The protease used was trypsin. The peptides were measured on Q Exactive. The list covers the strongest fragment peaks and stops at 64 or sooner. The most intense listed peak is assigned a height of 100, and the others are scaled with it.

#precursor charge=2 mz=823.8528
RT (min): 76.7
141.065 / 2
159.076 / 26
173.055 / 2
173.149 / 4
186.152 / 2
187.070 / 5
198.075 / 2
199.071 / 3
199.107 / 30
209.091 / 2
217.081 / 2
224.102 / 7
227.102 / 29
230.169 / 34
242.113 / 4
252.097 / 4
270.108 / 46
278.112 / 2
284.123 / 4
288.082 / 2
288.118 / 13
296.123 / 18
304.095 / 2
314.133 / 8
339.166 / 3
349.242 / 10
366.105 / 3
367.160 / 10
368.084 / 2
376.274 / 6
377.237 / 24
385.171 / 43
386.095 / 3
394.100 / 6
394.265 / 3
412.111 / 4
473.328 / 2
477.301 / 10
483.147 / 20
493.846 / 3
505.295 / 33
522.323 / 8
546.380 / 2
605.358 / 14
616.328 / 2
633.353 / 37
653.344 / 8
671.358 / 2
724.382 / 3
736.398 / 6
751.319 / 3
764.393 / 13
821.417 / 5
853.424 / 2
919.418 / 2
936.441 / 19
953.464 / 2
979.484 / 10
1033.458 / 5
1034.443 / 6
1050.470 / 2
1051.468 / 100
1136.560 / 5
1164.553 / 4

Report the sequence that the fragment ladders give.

From precursor m/z 823.8528 and charge 2+, the neutral mass comes to 1645.691 Da.

Series: b; read from: N-terminus; start: a proton (1.007):
b1 377.237: +376.230 = F with the terminal +229.16
b2 505.295: +128.058 = Q
b3 633.353: +128.058 = Q
b4 764.393: +131.040 = M
b5 821.417: +57.024 = G
b6 936.441: +115.024 = D
b7 1051.468: +115.027 = D
b8 1164.553: +113.085 = L/I
From the last b ion to the whole peptide (MH+, less water): 464.13 = a gap, left open

So far the sequence reads (tmt)-FQQMGDDL{464.13}, with masses in place of the unread parts. L is written for L/I.

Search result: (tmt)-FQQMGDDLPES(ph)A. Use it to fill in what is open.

464.13: PES(ph)A, 464.131 by calculation
Calculated mass 1645.690 Da; observed 1645.691 Da.

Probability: 99%
Labelled peaks: 159.076 y2-H3PO4; 173.055 internal GD; 199.107 internal PE-CO; 209.091 internal PE-H2O; 227.102 internal PE; 230.169 intact tag; 288.082 internal GDD; 288.118 y3-H3PO4; 304.095 internal MGD; 349.242 a1; 368.084 y3-H2O; 377.237 b1; 385.171 y4-H3PO4; 386.095 y3; 394.100 internal PES(ph); 477.301 a2; 483.147 y4; 505.295 b2; 605.358 a3; 616.328 b3-NH3; 633.353 b3; 736.398 a4; 764.393 b4; 821.417 b5; 919.418 b6-NH3; 936.441 b6; 1033.458 b7-H2O; 1034.443 b7-NH3; 1051.468 b7; 1136.560 a8; 1164.553 b8